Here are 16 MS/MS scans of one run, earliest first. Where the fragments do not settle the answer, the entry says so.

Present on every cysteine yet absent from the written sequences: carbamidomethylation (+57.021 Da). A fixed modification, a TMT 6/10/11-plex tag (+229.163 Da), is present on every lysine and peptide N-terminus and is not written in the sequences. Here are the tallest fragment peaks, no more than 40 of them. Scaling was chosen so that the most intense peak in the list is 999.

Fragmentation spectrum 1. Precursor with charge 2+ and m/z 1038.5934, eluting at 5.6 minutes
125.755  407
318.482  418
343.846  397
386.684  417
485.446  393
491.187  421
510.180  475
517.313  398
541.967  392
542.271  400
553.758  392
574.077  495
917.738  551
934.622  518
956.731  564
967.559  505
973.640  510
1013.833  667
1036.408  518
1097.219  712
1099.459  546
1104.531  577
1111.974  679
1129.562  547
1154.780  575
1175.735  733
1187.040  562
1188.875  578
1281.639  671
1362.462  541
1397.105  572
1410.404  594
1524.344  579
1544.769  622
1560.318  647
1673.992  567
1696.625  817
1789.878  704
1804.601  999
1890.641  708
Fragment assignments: none made
Rank 1: unknown
Precursor neutral mass: 2075.172 Da

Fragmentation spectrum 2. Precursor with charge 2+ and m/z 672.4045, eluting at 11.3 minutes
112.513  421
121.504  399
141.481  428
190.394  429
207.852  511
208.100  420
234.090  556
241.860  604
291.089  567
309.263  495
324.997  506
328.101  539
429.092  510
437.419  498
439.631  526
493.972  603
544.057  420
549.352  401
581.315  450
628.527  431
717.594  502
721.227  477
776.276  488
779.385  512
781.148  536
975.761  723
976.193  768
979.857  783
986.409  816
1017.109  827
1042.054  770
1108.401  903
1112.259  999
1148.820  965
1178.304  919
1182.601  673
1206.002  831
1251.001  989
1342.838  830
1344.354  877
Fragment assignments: none made
Rank 1: unknown
Precursor neutral mass: 1342.794 Da

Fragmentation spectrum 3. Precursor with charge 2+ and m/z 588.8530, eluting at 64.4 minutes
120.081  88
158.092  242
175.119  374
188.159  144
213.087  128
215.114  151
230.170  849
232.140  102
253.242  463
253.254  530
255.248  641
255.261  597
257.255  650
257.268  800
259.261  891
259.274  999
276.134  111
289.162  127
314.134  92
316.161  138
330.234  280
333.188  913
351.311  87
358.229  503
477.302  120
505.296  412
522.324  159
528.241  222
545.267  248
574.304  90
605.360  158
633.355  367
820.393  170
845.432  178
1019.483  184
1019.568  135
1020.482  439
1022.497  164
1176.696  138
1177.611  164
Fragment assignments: whole tag at 230.170; b4 at 574.304; precursor at 1176.696
Rank 1: EGSAINK
Reliability: 0.25
Lower-ranked matches: QGDKGGR via the M+1 peak (0.15)
Precursor neutral mass: 1175.691 Da
Probable second peptide in the scan: QFQPDTGR (2+), giving y1 at 175.119; y2 at 232.140; y3 at 333.188; b2 at 505.296; y5 at 545.267; b3 at 633.355; y7 at 820.393; b5 at 845.432

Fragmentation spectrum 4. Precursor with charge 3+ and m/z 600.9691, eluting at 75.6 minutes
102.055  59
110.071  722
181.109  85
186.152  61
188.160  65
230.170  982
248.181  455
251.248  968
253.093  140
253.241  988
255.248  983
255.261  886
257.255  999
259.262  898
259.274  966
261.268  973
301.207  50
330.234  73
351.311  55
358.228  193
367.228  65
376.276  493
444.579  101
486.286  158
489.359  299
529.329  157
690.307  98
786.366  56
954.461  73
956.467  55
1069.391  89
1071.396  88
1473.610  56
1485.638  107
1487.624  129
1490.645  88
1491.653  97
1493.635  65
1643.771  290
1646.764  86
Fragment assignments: none made
Rank 1: no peptide assigned
Precursor neutral mass: 1799.885 Da

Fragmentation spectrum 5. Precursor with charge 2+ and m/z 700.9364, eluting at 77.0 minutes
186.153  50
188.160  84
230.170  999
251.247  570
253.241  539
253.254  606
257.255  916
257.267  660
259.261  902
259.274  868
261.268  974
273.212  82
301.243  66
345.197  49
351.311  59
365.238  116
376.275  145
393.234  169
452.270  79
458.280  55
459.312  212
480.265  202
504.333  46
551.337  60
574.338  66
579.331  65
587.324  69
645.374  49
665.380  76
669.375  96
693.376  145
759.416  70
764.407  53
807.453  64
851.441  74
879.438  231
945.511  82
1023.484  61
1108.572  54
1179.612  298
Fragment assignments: none made
Rank 1: unassigned
Precursor neutral mass: 1399.858 Da

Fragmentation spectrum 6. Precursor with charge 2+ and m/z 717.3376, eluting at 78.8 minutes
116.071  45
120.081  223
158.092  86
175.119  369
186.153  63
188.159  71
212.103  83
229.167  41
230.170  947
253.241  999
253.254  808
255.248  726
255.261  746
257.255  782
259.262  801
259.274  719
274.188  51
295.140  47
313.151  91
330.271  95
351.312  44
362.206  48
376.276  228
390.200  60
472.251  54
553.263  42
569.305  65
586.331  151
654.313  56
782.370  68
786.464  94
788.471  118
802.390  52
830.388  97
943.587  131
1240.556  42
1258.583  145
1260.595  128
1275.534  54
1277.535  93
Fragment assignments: immonium F at 120.081; y1-NH3 at 158.092; y1 at 175.119; whole tag at 230.170; a1 at 362.206; b1 at 390.200; b2 at 553.263; b3 at 654.313; b4 at 782.370
Rank 1: CYTQFSQDR
Reliability: 0.75
Precursor neutral mass: 1432.661 Da

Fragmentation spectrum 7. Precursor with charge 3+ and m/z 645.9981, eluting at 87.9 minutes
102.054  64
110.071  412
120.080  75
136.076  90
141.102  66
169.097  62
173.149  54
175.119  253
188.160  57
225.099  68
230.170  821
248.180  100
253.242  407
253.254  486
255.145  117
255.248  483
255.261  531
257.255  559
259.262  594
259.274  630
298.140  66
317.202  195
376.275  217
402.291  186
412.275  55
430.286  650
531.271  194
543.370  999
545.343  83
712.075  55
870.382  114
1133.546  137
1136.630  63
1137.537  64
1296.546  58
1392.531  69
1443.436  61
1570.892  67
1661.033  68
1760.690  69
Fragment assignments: immonium E at 102.054; immonium H at 110.071; y1 at 175.119; whole tag at 230.170; y2-NH3 at 255.145; PAE internal at 298.140; b1 at 317.202; a2 at 402.291; b2-H2O at 412.275; b2 at 430.286; y4 at 531.271; b3 at 543.370; y7 at 870.382
Rank 1: SILPPAEESHDVCPR
Reliability: 0.98
Organism: Mytilus galloprovincialis | Precursor neutral mass: 1934.972 Da | Residues the ladder does not order: P4-E8, S9-D11, V12-P14

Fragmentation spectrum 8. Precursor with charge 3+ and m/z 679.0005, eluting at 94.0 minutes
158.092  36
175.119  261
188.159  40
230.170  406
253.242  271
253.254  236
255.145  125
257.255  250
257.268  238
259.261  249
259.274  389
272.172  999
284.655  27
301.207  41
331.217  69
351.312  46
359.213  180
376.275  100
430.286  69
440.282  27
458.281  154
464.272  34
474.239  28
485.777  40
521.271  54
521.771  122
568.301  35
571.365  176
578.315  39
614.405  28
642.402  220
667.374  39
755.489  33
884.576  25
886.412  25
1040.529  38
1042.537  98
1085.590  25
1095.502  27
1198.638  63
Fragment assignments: y1-NH3 at 158.092; y1 at 175.119; whole tag at 230.170; b4++ at 284.655; b4 at 568.301; b5 at 667.374; y10 at 1095.502
Rank 1: SHGGVCISDEVQTGFGR
Reliability: 0.65
Precursor neutral mass: 2033.980 Da

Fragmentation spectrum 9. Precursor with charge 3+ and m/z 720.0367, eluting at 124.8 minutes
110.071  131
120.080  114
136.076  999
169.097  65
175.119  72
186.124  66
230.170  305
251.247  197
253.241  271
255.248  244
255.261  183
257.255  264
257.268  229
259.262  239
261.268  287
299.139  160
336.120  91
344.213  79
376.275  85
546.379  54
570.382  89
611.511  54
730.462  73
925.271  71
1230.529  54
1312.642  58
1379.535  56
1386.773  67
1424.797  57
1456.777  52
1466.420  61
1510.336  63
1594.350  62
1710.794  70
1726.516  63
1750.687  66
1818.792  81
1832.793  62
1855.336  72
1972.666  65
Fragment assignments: none made
Rank 1: no reliable match
Precursor neutral mass: 2157.088 Da

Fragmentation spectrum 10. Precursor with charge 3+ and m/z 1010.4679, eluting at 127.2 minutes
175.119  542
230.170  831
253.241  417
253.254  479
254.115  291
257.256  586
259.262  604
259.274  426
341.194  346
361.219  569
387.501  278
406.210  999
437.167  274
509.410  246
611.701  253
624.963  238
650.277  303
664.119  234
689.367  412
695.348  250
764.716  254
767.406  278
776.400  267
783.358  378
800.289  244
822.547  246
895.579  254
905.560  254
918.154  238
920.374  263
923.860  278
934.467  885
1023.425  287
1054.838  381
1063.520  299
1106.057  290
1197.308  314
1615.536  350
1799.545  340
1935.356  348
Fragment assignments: y1 at 175.119; whole tag at 230.170; y3-H2O at 341.194; b5 at 689.367; b6 at 776.400; b8 at 934.467
Rank 1: STPSSSTGPSSAATGDYYMYIETSSPR
Reliability: 0.60
Precursor neutral mass: 3028.382 Da

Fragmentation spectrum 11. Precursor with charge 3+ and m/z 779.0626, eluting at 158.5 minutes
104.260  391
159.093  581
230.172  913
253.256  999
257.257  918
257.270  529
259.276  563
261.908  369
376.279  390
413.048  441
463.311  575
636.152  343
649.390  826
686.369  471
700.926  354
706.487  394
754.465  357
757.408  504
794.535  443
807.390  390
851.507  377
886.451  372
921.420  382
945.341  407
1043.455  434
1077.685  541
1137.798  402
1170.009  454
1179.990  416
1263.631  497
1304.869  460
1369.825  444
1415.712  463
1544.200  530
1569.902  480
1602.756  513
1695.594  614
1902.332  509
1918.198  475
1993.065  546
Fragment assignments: immonium W at 159.093; whole tag at 230.172; y1 at 376.279; y2 at 463.311; y3 at 649.390; b5 at 686.369; b6 at 757.408; b7 at 886.451
Rank 1: GQAEAAEAEADLDWWSK
Reliability: 0.75
Precursor neutral mass: 2334.166 Da

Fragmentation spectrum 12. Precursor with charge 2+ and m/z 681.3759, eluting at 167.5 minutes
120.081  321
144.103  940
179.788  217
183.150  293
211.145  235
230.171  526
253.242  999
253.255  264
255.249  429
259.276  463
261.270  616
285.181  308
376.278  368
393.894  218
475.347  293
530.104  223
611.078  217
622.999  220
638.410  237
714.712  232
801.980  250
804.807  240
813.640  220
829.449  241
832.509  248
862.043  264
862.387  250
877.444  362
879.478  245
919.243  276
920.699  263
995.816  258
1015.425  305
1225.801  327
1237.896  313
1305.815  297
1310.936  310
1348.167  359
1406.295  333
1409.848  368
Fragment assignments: none made
Rank 1: unassigned
Precursor neutral mass: 1360.737 Da

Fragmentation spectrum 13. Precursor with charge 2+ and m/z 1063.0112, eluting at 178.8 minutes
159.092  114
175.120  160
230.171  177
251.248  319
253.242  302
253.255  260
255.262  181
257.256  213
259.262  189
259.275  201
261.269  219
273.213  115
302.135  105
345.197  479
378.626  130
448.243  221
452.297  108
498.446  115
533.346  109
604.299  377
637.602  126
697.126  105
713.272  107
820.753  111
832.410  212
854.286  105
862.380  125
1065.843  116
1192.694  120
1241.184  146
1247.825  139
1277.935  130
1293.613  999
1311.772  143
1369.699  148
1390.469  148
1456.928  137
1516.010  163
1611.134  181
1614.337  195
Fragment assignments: immonium W at 159.092; y1 at 175.120; whole tag at 230.171; b1 at 345.197; a2 at 448.243; b3 at 604.299; b5 at 832.410; y10 at 1293.613
Rank 1: DMQIDPSEELEFWTR
Reliability: 0.60
Precursor neutral mass: 2124.008 Da

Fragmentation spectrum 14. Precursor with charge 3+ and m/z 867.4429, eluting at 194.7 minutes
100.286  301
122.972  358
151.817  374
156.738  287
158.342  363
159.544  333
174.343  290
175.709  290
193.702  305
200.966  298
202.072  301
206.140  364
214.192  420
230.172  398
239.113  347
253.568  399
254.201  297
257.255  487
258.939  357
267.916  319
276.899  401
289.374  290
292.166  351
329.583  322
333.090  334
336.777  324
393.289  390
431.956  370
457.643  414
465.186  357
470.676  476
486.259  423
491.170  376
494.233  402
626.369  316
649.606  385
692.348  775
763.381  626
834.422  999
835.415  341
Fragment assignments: whole tag at 230.172; y3 at 626.369; b4 at 692.348; b5 at 763.381; b6 at 834.422
Rank 1: EAFDAAIAELDNLDQESYK
Reliability: 0.45
Precursor neutral mass: 2599.307 Da

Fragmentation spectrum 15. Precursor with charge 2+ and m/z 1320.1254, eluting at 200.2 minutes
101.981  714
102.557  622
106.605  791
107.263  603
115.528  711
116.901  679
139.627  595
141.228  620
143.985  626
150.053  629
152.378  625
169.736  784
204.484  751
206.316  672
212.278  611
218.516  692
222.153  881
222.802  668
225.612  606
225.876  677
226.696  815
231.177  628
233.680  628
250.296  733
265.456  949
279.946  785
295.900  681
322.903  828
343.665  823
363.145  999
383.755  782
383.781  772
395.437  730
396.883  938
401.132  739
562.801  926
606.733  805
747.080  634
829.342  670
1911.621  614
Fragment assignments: none made
Rank 1: unassigned
Precursor neutral mass: 2638.236 Da

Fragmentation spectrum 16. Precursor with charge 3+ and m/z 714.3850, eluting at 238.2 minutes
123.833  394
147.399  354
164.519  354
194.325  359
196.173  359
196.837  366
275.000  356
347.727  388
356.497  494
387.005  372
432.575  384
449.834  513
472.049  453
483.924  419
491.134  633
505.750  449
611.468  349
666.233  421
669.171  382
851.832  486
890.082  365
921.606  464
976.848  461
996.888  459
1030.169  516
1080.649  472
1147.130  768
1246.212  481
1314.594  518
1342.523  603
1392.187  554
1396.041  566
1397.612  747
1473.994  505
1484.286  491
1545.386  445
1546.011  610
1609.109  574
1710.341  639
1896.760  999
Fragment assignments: none made
Rank 1: unidentified
Precursor neutral mass: 2140.133 Da

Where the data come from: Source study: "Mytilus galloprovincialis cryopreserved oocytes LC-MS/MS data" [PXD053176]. Derived from Mytilus galloprovincialis. Conditions of this sample: material: oocytes; multiplexed conditions: seawater control, DMSO 1.5 M, ethylene glycol 1.5 M, each cryoprotectant with flash freezing or monitored slow freezing; fraction: 3. Digestion of the proteins employed trypsin. What were the spectra measured on? LTQ Orbitrap Elite.